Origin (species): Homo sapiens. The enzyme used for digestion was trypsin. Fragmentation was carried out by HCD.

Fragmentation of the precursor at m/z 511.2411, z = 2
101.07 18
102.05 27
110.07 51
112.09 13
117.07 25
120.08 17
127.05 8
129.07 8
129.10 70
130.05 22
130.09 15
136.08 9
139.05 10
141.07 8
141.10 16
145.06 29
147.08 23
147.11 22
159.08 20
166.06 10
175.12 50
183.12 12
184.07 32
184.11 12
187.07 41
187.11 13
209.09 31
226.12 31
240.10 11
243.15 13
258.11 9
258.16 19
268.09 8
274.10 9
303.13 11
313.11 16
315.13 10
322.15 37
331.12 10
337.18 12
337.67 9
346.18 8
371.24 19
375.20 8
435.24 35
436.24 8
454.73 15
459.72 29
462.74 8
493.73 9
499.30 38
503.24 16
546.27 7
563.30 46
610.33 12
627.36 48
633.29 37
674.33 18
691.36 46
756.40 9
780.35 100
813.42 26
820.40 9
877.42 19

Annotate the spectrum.
| m/z | ion |
|---|---|
| 101.07 | imm Q |
| 102.05 | imm E |
| 112.09 | imm R-17 |
| 117.07 | a2 |
| 127.05 | b2-18 |
| 145.06 | b2 |
| 175.12 | y1 |
| 184.07 | b3-18 |
| 258.16 | y2-64 |
| 274.10 | SGE internal |
| 303.13 | a4 |
| 313.11 | b4-18 |
| 322.15 | y2 |
| 331.12 | b4 |
| 346.18 | y5^2+ |
| 371.24 | y3-64 |
| 435.24 | y3 |
| 499.30 | y4-64 |
| 546.27 | y4-17 |
| 563.30 | y4 |
| 627.36 | y5-64 |
| 674.33 | y5-17 |
| 691.36 | y5 |
| 756.40 | y6-64 |
| 813.42 | y7-64 |
| 820.40 | y6 |
| 877.42 | y7 |

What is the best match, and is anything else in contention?
GSGEQQIM[+15.9949]R
Estimated confidence: 0.99
Alternatives: none in contention

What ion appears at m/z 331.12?
mz=331.12; ion=b4; description=the first 4 residues (GSGE), charge 1+

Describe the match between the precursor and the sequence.
The theoretical m/z is 511.2402, which gives an error of +1.8 ppm.